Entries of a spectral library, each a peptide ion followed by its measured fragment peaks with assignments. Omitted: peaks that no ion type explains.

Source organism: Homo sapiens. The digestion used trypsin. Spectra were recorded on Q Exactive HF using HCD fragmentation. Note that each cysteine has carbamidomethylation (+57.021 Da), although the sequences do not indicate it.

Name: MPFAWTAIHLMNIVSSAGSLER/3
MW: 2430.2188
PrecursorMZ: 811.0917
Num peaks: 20
175.119 24 y1
316.167 25 int PFA
376.171 21 b3
447.209 16 b4
528.254 29 b9^2+
561.301 17 y5
584.801 17 b10^2+
632.335 17 y6
707.345 25 b12^2+
719.366 25 y7
757.394 19 y14^2+
806.402 100 y8
905.469 84 y9
993.020 18 y18^2+
1018.567 19 y10
1028.539 18 y19^2+
1132.592 39 y11
1263.636 43 y12
1376.704 39 y13
1513.779 27 y14
Match probability: 90%

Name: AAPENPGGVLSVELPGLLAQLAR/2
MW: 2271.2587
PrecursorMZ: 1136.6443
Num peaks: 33
169.097 5 int AP
175.119 9 y1
212.103 5 int NP
227.102 13 int PE
240.135 9 b3
311.174 11 int PGGV
341.146 48 int PEN
424.255 12 int PGGVL
483.219 6 b5
558.333 8 y5
671.422 8 y6
677.293 5 b8-17
776.360 11 b9-17
793.383 10 b9
886.525 5 y18-18^2+
889.438 6 b10-17
895.534 19 y18^2+
896.031 23 y18^2+ isotope
938.578 100 y9
1051.666 33 y10
1057.087 8 y21-17^2+
1065.603 19 y21^2+
1066.097 27 y21^2+ isotope
1180.707 54 y11
1221.610 5 b13
1279.773 25 y12
1366.808 66 y13
1479.892 64 y14
1578.957 11 y15
1635.983 16 y16
1693.016 13 y17
1790.069 63 y18
1904.102 5 y19
Match probability: 99%

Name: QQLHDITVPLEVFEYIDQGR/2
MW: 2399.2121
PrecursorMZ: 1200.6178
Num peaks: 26
175.120 12 y1
360.200 15 y3
490.240 5 b4-17
604.285 9 b5-18
605.270 14 b5-17
622.294 7 b5
718.357 13 b6-17
735.373 10 b6
751.374 6 y6
818.422 6 b7-18
819.409 7 b7-17
880.423 4 y7
917.482 16 b8-18
935.499 11 b8
1027.495 8 y8
1126.562 7 y9
1191.615 37 prec-18^2+
1255.603 4 y10
1257.641 4 b11-17
1356.723 7 b12-17
1465.738 100 y12
1564.801 17 y13
1665.852 33 y14
1778.935 16 y15
1893.971 17 y16
2031.032 7 y17
Match probability: 99%

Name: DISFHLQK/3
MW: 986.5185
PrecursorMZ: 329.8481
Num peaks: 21
74.061 8 y1^2+
84.045 9 Imm-Q-17
84.081 30 Imm-K-17
86.097 100 Imm-L/I
88.040 9 a1
101.072 6 Imm-Q
110.072 17 Imm-H
120.081 38 Imm-F
129.103 31 y1-18
130.087 13 y1-17
147.113 17 y1
201.124 56 a2
258.144 5 y2-17
263.161 12 y4^2+
275.172 3 y2
336.695 6 y5^2+
354.156 4 int SFH-18
372.167 9 int SFH
380.212 12 y6^2+
388.257 5 y3
525.316 13 y4
Match probability: 99%